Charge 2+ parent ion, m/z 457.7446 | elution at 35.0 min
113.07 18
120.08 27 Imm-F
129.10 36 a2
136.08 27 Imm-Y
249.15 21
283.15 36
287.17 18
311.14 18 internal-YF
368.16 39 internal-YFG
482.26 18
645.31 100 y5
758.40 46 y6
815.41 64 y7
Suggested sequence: VGIYFGMK [0.90]
Modified residues: none; Molecular formula: C44H67N9O10S; Theoretical neutral mass: 913.4732 Da; Precursor mass error: +1.6 ppm; Share of listed intensity explained: 76%; Cleavages seen: 3 of 7; Protein match: Tryptophan synthase beta chain (trpB, Q8X7B6); Residues: 276-283; Organism: Escherichia coli; Precursor neutral mass: 913.475 Da; Stretches of unproven order: Y4-K8

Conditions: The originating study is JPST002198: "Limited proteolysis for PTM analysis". A mycobacterial DNA-binding protein with a long lysine-rich intrinsically disordered region was analysed for post-translational modifications by limited trypsin proteolysis. The native mycobacterial protein was compared with a recombinant version expressed in E. coli, which lacked the lysine methylation. Digestion enzyme: trypsin. Note that the instrument was TripleTOF 5600.